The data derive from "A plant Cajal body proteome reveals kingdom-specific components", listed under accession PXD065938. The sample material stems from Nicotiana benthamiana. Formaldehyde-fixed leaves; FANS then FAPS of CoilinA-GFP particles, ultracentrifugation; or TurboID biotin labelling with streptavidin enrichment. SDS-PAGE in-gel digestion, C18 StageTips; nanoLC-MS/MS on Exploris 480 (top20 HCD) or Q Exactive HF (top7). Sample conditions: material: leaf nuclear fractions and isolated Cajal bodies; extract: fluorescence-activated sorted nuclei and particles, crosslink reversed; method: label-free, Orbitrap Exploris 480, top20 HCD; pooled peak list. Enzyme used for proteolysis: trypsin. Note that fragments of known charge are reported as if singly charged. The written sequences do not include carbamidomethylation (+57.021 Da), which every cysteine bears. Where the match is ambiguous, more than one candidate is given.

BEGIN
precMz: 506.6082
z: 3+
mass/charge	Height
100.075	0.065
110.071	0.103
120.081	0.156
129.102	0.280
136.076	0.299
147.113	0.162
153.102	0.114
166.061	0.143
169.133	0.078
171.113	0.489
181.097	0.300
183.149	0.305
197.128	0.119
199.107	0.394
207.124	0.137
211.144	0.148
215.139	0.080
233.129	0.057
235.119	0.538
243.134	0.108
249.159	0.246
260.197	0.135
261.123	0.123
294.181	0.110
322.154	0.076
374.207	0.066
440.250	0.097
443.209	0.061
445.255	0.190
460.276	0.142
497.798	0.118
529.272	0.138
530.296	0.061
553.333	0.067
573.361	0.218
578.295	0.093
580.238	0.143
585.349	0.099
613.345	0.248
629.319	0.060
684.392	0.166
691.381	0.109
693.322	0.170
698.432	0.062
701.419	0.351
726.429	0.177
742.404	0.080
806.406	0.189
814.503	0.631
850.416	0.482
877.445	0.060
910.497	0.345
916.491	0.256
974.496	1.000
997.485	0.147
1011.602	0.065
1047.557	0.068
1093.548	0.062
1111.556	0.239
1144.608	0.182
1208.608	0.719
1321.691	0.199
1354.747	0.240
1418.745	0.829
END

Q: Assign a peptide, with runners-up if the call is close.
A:
#1 VPLPHPALLEEM[+15.9949]R | 0.99

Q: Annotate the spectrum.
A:
mz,ion
322.154,y2
580.238,y4
693.322,y5
806.406,y6
877.445,y7
974.496,y8
1111.556,y9
1208.608,y10
1321.691,y11
1418.745,y12
197.128,b2
742.404,y6-64
910.497,y8-64
1047.557,y9-64
1093.548,y9-18
1144.608,y10-64
1354.747,y12-64
169.133,a2
445.255,int. PLPH
613.345,int. PLPHPA
110.071,immonium H

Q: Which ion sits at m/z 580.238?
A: For m/z 580.238, the assignment is y4: the last 4 residues (EEMR), charge 1+.

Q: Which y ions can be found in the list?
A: y2, y4, y5, y6, y7, y8, y9, y10, y11 and y12.